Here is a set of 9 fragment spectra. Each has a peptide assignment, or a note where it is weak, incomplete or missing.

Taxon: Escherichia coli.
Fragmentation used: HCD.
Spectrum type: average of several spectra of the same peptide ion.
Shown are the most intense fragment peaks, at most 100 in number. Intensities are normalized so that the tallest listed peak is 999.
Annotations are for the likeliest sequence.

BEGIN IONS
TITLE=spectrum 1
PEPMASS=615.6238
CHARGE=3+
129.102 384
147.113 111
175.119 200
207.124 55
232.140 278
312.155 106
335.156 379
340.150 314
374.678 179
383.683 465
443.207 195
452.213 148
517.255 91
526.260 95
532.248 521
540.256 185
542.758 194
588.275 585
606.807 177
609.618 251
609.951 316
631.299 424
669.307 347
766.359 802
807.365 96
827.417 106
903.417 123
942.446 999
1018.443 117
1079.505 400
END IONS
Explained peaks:
942.446 b_9
766.359 y_8
532.248 y_6
383.683 y_8^2+
631.299 b_6
1079.505 b_10
335.156 y_7^2+
669.307 y_7
609.951 parent-NH3^3+
232.140 y_2
609.618 parent-H2O^3+
175.119 y_1
443.207 y_9-H2O^2+
540.256 b_10^2+
374.678 y_8-H2O^2+
452.213 y_9^2+
903.417 y_9
1018.443 y_10
312.155 internal-PVD
827.417 b_8
807.365 b_16^2+
517.255 b_5
Ranking:
  RGTAMNPVDHPHGGGEGR: 0.99

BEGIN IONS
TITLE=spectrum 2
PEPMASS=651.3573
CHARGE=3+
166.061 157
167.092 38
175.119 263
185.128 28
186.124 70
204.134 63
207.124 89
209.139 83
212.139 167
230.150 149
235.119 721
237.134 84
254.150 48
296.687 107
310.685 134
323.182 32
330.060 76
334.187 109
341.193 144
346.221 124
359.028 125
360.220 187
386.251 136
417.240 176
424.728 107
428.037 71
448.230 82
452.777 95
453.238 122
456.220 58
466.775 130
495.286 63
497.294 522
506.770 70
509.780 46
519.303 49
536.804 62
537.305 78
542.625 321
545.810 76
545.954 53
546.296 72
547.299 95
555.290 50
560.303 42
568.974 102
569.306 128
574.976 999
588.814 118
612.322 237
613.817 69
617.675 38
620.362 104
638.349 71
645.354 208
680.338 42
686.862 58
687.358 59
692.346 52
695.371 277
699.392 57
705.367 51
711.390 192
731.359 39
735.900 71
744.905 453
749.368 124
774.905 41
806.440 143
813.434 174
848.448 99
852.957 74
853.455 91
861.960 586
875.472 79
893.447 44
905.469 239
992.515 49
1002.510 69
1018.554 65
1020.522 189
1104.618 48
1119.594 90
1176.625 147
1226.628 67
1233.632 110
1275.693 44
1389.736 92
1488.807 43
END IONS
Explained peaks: no ion series assigned
Ranking: not identified

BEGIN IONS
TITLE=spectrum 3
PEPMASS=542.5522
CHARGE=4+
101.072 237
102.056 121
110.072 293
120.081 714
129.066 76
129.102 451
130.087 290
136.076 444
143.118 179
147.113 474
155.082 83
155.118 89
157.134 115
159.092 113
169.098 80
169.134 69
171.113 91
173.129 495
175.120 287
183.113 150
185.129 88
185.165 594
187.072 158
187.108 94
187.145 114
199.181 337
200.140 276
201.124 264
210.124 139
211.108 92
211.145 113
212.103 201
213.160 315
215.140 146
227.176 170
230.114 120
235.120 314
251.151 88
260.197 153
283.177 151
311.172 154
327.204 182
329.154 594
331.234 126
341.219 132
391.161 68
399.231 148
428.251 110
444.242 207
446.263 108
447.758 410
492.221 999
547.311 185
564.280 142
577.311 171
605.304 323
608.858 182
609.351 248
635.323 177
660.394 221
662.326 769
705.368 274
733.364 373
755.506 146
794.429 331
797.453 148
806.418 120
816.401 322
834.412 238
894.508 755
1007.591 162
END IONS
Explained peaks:
492.221 b_4
662.326 b_6
894.508 y_8
185.165 internal-VI-CO
329.154 b_3
173.129 internal-TV-CO
147.113 y_1
129.102 y_1-H2O
136.076 imm(Y)
447.758 y_8^2+
733.364 b_7
605.304 b_5
816.401 b_8-H2O
213.160 internal-VI
235.120 internal-PH
110.072 imm(H)
130.087 y_1-NH3
705.368 a_7
201.124 internal-TV
609.351 y_11-NH3^2+
834.412 b_8
101.072 imm(Q)
660.394 y_6
212.103 internal-GAT-H2O
547.311 y_5
327.204 internal-VQV
608.858 y_11-H2O^2+
143.118 internal-LG-CO
635.323 internal-PHITN(deam)A
577.311 a_5
1007.591 y_9
187.072 internal-N(deam)A
260.197 y_2
183.113 internal-TV-H2O
399.231 y_7^2+
797.453 y_7
215.140 internal-IT
564.280 internal-PHITN(deam)
341.219 internal-QVI
331.234 y_3
806.418 a_8
230.114 internal-GAT
157.134 internal-AI-CO
187.145 internal-IT-CO
211.145 internal-IP
428.251 y_4-H2O
446.263 y_4
171.113 internal-LG
251.151 internal-HI
185.129 internal-AI
129.066 internal-GA
Ranking:
  RGDYLGATVQVIPHITN(deam)AIK: 0.99

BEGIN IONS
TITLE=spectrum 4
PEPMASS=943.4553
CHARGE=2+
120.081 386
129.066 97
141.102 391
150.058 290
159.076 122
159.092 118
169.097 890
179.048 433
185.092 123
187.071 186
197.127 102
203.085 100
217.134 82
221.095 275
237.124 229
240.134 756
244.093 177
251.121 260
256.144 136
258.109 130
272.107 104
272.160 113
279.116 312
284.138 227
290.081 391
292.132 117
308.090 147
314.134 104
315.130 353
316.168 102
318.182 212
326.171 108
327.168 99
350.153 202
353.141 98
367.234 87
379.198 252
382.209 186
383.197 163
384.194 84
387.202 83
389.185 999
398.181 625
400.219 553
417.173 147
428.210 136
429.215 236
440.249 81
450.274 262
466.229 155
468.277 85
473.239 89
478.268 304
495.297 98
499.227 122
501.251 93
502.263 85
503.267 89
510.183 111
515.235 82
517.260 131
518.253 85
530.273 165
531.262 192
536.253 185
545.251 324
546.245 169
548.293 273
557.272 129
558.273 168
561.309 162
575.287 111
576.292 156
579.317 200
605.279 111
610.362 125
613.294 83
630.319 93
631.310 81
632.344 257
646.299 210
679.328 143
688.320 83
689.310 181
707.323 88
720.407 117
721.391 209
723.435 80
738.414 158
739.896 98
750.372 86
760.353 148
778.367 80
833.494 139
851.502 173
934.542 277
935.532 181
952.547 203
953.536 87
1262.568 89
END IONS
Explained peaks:
400.219 b_4
179.048 y_1
290.081 y_2-H2O
382.209 b_4-H2O
308.090 y_2
159.076 b_2
272.160 b_3
510.183 y_4
Ranking:
  SALQYAASVAGLMITTEC(cam): 0.90

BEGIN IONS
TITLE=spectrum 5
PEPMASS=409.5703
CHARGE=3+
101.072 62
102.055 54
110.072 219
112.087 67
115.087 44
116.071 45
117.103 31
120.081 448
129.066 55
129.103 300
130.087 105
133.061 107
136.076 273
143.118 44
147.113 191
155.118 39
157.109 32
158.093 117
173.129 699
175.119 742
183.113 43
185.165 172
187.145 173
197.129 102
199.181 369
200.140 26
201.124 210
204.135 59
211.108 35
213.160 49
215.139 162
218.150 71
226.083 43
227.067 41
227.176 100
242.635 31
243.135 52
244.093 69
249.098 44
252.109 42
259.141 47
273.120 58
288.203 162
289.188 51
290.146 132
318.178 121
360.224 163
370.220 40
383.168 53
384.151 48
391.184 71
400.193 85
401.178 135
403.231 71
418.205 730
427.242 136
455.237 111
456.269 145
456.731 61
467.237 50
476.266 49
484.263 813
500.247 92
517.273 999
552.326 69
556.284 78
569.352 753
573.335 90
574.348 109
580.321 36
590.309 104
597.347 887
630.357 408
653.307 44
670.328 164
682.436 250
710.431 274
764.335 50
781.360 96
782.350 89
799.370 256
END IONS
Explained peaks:
517.273 y_4
597.347 b_6
484.263 b_5
569.352 a_6
175.119 y_1
418.205 y_3
120.081 b_2-NH3^2+
630.357 y_5
199.181 internal-LL-CO
710.431 b_7
682.436 a_7
185.165 internal-LV-CO
456.269 a_5
427.242 b_4
401.178 y_3-NH3
290.146 y_2
158.093 y_1-NH3
227.176 internal-LL
500.247 y_4-NH3
400.193 y_3-H2O
244.093 internal-QD
112.087 imm(R-NH3)
101.072 imm(Q)
273.120 y_2-NH3
467.237 b_5-NH3
213.160 internal-LV
259.141 y_4^2+
370.220 b_3
580.321 b_6-NH3
157.109 y_1-H2O
242.635 b_5^2+
Ranking:
  RVNGGLLVQDR: 0.99

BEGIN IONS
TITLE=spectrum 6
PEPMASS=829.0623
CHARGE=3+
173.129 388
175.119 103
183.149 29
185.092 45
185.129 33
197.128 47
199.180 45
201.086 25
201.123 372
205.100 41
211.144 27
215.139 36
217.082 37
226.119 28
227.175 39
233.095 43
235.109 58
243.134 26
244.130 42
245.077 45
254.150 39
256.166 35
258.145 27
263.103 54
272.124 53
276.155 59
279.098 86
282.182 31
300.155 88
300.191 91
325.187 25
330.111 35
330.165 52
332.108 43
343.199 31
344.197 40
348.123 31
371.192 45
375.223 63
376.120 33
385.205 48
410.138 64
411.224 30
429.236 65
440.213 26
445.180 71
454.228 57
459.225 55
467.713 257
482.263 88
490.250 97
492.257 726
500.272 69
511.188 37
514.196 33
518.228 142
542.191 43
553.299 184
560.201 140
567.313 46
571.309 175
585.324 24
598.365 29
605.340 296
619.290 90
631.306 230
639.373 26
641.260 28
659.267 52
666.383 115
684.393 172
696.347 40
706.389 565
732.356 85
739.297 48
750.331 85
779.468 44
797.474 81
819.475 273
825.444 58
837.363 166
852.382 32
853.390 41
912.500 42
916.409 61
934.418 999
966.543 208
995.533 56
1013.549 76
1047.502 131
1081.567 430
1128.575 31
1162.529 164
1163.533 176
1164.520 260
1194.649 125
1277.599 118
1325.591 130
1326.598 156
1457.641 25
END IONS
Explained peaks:
934.418 y_8
173.129 a_2
201.123 b_2
467.713 y_8^2+
553.299 b_6-H2O
1163.533 y_10 iso1
571.309 b_6
684.393 b_7
837.363 y_7
1162.529 y_10
1326.598 y_11 iso1
560.201 internal-PSMED
1047.502 y_9
1325.591 y_11
666.383 b_7-H2O
490.250 y_4
300.191 b_3
619.290 y_5
300.155 internal-VEA
482.263 b_5-H2O
279.098 internal-YD
750.331 y_6
797.474 b_8
1013.549 b_10
445.180 internal-PSME
500.272 b_5
429.236 b_4
375.223 y_3
916.409 y_8-H2O
276.155 y_2
995.533 b_10-H2O
272.124 internal-EAA
659.267 internal-PSMEDV
330.165 internal-LDT
385.205 internal-EAAL
245.077 internal-ED
371.192 internal-VEAA
185.092 internal-PS
199.180 internal-LL-CO
779.468 b_8-H2O
912.500 b_9
227.175 internal-LL
217.082 internal-DT
330.111 internal-SME-H2O
256.166 internal-AAL
376.120 internal-MED
185.129 internal-AL
282.182 b_3-H2O
348.123 internal-SME
411.224 b_4-H2O
183.149 internal-LP-CO
211.144 internal-LP
258.145 y_2-H2O
201.086 internal-EA
Ranking:
  SIVEAALLDTM(ox)YDLPSMEDVEK: 0.99

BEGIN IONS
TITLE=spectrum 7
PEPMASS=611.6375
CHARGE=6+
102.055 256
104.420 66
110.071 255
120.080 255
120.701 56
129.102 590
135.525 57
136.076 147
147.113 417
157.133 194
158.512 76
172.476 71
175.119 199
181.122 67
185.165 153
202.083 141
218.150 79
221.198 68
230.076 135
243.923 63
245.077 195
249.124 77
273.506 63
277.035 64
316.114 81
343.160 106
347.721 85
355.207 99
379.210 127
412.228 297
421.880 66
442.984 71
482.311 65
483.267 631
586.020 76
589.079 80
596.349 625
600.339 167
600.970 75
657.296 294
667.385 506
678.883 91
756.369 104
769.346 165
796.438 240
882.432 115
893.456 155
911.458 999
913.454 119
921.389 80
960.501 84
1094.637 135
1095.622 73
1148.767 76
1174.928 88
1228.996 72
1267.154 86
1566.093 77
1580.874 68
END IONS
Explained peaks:
911.458 y_9
483.267 y_5
596.349 y_6
129.102 y_1-H2O
667.385 y_7
147.113 y_1
412.228 y_4
102.055 imm(E)
110.071 imm(H)
796.438 y_8
245.077 internal-DE
893.456 y_9-H2O
136.076 imm(Y)
202.083 internal-NS
230.076 internal-DN
379.210 internal-LAGH
343.160 internal-IDN
355.207 y_3
316.114 internal-DEA
218.150 y_2
600.970 parent-CH4SO^6+
Ranking:
  RRPGM(ox)YTDTTRPNHLGQEVIDNSVDEALAGHAK: 0.90

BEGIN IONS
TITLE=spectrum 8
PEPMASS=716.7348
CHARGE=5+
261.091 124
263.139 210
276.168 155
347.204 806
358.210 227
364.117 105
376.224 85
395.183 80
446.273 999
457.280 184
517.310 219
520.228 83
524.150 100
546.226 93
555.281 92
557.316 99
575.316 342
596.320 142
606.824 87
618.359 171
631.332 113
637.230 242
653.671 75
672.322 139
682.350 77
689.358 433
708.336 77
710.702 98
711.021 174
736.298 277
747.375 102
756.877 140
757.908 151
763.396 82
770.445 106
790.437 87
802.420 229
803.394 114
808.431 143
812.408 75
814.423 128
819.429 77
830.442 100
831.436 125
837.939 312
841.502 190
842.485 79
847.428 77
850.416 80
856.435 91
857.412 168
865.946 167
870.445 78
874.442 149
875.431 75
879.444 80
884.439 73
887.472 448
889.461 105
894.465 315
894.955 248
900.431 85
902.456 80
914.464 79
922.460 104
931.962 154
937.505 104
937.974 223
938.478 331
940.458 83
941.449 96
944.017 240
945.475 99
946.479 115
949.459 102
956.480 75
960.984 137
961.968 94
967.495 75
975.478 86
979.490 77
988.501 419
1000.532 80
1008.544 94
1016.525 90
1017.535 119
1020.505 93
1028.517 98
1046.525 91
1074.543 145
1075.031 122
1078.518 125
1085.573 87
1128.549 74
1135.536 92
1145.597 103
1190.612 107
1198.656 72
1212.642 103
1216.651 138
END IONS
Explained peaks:
446.273 y_4
347.204 y_3
689.358 y_6
575.316 y_5
736.298 b_6
637.230 b_5
857.412 y_8-NH3
276.168 y_2
874.442 y_8
672.322 y_6-NH3
1216.651 y_12
946.479 y_9 iso1
364.117 b_3
524.150 b_4
945.475 y_9
557.316 y_5-H2O
1028.517 y_19^2+
1046.525 y_10
856.435 y_8-H2O
520.228 internal-M(ox)C(cam)LV
914.464 y_17^2+
875.431 y_8 iso1
Ranking:
  SEM(ox)C(cam)LVMEQMGLVVEAHHHEVATAGQNEVATR: 0.99

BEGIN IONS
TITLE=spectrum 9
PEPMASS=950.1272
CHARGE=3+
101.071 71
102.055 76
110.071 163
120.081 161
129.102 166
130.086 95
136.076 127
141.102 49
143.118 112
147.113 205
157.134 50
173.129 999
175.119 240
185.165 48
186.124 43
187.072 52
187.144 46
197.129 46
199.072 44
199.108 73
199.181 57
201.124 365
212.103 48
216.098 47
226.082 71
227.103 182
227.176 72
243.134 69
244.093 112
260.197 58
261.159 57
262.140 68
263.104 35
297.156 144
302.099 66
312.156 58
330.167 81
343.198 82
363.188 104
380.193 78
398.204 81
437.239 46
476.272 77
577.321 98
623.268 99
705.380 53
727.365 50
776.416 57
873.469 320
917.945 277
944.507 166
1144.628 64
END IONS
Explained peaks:
173.129 a_2
201.124 b_2
873.469 y_8
147.113 y_1
129.102 y_1-H2O
944.507 y_9
110.071 imm(H)
120.081 imm(F)
297.156 internal-PAQ
244.093 internal-EN
363.188 y_3
577.321 y_5
130.086 y_1-NH3
343.198 internal-QTL
398.204 internal-PAQT
330.167 b_3
476.272 y_4
102.055 imm(E)
226.082 internal-EN-H2O
101.071 imm(Q)
243.134 internal-IE
262.140 y_2
1144.628 y_11
312.156 b_3-H2O
776.416 y_7
705.380 y_6
187.072 internal-DA
216.098 internal-EN-CO
437.239 y_8^2+
263.104 internal-FD
Ranking:
  SIENFDAM(ox)GIHTGDSITVAPAQTLTDK: 0.90